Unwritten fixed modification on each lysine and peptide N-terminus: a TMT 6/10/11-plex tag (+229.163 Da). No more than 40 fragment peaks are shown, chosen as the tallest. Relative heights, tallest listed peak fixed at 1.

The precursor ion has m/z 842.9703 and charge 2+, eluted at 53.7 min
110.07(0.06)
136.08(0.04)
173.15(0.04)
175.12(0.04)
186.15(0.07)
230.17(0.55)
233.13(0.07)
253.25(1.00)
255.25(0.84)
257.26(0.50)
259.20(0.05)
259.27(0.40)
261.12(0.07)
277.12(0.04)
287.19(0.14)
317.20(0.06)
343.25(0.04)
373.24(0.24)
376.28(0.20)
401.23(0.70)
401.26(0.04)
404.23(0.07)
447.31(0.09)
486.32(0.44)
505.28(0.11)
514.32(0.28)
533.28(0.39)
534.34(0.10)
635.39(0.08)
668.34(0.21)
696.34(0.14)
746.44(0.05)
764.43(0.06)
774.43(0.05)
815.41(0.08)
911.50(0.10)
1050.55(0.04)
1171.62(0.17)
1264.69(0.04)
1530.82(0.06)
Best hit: GNIPYFETSAK (prob. 99%)
Modified residues: only the fixed ones
Precursor mass error: +1.4 ppm
Bond coverage: 9 of 10
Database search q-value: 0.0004
What each peak is: 376.28 (y1); 447.31 (y2); 534.34 (y3); 635.39 (y4); 764.43 (y5); 911.50 (y6); 1171.62 (y8); 287.19 (b1); 401.23 (b2); 514.32 (b3); 774.43 (b5); 1050.55 (b7); 259.20 (a1); 373.24 (a2); 486.32 (a3); 746.44 (a5); 136.08 (immonium Y); 230.17 (tag ion)

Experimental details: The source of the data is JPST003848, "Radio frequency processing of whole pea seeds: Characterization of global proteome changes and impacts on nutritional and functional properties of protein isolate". The sample is from Lathyrus oleraceus subsp. oleraceus. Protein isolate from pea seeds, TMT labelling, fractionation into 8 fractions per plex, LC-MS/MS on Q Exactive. Sample details: material: seed protein isolate. Digested with trypsin. Spectrometer: Q Exactive.